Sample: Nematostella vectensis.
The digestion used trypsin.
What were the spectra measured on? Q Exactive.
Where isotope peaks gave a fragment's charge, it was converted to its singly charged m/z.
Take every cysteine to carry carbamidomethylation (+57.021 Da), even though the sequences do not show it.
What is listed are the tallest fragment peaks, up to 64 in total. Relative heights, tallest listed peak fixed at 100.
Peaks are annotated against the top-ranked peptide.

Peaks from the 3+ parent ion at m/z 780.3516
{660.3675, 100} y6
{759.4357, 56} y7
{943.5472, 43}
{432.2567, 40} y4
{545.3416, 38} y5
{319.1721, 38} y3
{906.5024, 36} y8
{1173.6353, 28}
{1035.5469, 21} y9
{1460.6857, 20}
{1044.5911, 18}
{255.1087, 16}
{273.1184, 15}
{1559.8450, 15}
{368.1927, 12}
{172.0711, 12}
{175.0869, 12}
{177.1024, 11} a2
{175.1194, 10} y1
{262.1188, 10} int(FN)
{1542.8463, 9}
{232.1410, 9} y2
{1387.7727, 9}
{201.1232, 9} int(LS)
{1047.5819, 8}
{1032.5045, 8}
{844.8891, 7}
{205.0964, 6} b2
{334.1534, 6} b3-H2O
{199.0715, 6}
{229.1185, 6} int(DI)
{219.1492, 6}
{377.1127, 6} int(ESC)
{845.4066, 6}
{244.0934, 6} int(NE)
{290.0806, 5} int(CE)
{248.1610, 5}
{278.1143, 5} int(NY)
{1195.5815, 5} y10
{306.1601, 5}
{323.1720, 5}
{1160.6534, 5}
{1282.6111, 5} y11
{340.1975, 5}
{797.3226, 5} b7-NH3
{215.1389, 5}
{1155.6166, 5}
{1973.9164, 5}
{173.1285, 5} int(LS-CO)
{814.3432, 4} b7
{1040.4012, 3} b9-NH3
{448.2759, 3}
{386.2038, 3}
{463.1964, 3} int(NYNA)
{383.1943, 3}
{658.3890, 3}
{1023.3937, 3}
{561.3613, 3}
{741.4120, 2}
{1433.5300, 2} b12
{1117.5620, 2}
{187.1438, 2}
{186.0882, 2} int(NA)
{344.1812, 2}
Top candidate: GFFNYNANESCEFVDILSGR
Confidence: high
Could also be: n/a
Modifications: only the fixed ones | Error: +0.2 ppm | Matched intensity: 59% | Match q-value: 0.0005 | Source protein: G domain-containing protein (NEMVEDRAFT_v1g218210, A7SVQ4) | Species: Nematostella vectensis | Measured neutral mass: 2338.033 Da